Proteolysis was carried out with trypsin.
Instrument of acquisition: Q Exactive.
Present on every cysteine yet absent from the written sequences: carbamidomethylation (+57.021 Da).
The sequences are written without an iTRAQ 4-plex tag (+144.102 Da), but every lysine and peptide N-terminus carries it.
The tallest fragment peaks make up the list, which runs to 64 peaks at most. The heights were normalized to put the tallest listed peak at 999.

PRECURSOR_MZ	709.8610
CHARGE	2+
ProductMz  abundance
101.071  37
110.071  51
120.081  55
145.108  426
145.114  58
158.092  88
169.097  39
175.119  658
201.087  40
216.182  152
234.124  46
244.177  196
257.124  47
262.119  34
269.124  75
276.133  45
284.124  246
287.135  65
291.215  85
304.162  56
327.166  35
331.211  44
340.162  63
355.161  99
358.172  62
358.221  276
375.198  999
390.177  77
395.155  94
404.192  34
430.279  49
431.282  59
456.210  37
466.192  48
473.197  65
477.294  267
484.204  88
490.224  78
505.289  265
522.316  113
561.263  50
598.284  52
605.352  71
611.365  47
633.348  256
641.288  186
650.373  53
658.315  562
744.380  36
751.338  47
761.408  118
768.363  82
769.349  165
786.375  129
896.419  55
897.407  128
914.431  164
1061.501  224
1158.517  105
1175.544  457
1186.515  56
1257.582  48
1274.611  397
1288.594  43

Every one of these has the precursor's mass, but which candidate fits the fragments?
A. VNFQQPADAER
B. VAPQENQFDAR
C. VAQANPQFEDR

Answer: A (VNFQQPADAER). Count the b and y ions that match: 15 for A, 3 for B and 3 for C.

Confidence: 0.99
What each peak is:
- 101.07: imm Q
- 120.08: imm F
- 145.11: cleaved tag
- 158.09: y1-NH3
- 169.10: internal PA
- 175.12: y1
- 201.09: internal AE
- 216.18: a1
- 234.12: internal NF-CO
- 244.18: b1
- 257.12: internal QQ
- 262.12: internal NF
- 276.13: internal FQ
- 284.12: internal PAD
- 287.14: y2-NH3
- 304.16: y2
- 355.16: internal PADA
- 358.17: y3-NH3
- 358.22: b2
- 375.20: y3
- 390.18: internal NFQ
- 404.19: internal FQQ
- 473.20: y4-NH3
- 477.29: a3
- 484.20: internal PADAE
- 490.22: y4
- 505.29: b3
- 561.26: y5
- 605.35: a4
- 633.35: b4
- 641.29: y6-NH3
- 658.32: y6
- 744.38: b5-NH3
- 761.41: b5
- 768.36: y7-H2O
- 769.35: y7-NH3
- 786.38: y7
- 896.42: y8-H2O
- 897.41: y8-NH3
- 914.43: y8
- 1061.50: y9
- 1158.52: y10-NH3
- 1175.54: y10